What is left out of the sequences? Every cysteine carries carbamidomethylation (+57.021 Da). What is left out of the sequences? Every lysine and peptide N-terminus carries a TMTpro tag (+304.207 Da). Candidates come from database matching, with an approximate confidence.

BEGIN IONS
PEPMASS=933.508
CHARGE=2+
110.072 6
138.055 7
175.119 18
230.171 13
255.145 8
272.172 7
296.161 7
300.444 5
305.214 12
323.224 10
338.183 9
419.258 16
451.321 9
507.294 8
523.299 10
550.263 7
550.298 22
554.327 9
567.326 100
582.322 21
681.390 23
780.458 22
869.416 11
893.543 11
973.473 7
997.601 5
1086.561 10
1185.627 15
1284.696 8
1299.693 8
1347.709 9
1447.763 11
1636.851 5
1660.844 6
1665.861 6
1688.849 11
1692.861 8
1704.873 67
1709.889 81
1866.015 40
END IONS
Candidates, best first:
#1 NYVVLSW(kyn)EPPTPR: probable
Modified residues: oxidation to kynurenine on W7
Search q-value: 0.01
Source protein: Myomesin-2 (MYOM2, P54296)
Residues: 525-537
Species: Homo sapiens
Measured neutral mass: 1865.001 Da
Peak labels: 175.119: y1 +R, 272.172: y2 +P, 567.326: y5 +PPT, 973.473: y8 +SW(kyn)E, 1086.561: y9 +L, 1185.627: y10 +V, 1284.696: y11 +V, 1447.763: y12 +Y, 419.258: b1 +N, 582.322: b2 +Y, 681.390: b3 +V, 780.458: b4 +V, 893.543: b5 +L, 1299.693: b8 +SW(kyn)E, 255.145: y2-17, 550.298: y5-17, 869.416: y7-17, 554.327: a2, 1866.015: precursor, 296.161: int. PPT, 305.214: cleaved tag

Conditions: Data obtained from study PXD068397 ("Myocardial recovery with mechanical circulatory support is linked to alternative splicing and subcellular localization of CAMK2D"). The sample was prepared from Homo sapiens. Digestion of the proteins employed trypsin. Mass spectrometer: Q Exactive HF-X. Peaks come from MaxQuant's processed lists, in which most multiply charged fragments are given as 1+.